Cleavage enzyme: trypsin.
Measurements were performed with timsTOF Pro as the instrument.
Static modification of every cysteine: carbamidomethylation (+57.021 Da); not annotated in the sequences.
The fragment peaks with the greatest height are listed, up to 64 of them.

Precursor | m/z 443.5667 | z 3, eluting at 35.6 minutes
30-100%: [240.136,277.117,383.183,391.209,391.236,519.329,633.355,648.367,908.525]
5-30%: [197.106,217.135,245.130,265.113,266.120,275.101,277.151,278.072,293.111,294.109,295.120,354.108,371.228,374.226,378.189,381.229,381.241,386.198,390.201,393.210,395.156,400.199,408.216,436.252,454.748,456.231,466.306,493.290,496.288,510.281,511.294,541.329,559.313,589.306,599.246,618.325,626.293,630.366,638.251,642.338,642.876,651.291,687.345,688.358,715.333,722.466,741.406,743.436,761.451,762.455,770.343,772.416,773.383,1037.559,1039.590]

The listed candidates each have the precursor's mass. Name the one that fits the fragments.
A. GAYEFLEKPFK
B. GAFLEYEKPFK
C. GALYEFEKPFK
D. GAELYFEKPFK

A fits best.

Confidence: near certain, 99%
Peaks accounted for: 277.151 y2-NH3, 371.228 LEK internal, 381.229 y6^2+, 390.201 EFL internal, 391.236 y3, 510.281 y8-H2O^2+, 519.329 y4, 630.366 y5-H2O, 648.367 y5, 743.436 y6-H2O, 761.451 y6, 908.525 y7, 1037.559 y8